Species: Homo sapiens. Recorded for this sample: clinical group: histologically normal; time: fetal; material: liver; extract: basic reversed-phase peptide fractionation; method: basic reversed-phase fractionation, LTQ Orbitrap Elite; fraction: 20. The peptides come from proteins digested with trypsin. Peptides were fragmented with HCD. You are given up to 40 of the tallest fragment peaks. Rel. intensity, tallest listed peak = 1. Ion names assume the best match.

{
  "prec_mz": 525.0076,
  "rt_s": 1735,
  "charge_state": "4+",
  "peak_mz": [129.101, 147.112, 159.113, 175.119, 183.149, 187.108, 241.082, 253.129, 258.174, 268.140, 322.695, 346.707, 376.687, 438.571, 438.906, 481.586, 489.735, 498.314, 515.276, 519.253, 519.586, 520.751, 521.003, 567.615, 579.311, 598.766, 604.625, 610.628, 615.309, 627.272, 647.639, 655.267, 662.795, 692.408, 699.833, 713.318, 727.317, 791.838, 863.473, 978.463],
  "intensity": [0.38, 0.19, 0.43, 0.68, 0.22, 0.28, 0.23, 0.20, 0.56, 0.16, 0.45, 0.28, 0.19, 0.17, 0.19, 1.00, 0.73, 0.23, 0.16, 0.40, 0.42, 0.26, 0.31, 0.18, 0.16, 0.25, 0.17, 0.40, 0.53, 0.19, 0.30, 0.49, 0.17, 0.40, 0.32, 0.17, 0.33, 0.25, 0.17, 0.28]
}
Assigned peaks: 175.119 -> y1 +R, 258.174 -> y4 2+ +ALR, 322.695 -> y5 2+ +E, 515.276 -> y8 2+ +QQE, 438.571 -> y10 3+ +RQ, 481.586 -> y11 3+ +E, 567.615 -> y13 3+ +EE, 610.628 -> y14 3+ +E, 268.140 -> b2 +[Gln->pyro-Glu]-QR, 655.267 -> b5 +EEE, 598.766 -> b9 2+, 662.795 -> b10 2+ +Q, 727.317 -> b11 2+ +E, 791.838 -> b12 2+ +E, 498.314 -> y4-NH3, 627.272 -> a5, 520.751 -> parent-NH3 4+, 438.906 -> y10 3+ isotope, 521.003 -> parent-NH3 4+ isotope
Top hit: [Gln->pyro-Glu]-QREEEERQQQEEALRR
Confidence: near certain
Formula: C83H137N31O33; Monoisotopic mass: 2095.9995 Da; Mass error: +0.9 ppm; Bond coverage: 10 of 15; Source protein: GRB10-interacting GYF protein 2 (GIGYF2, Q6Y7W6); Measured neutral mass: 2096.001 Da; Order taken from the database: Q1-R2, R7-Q8, A13-R15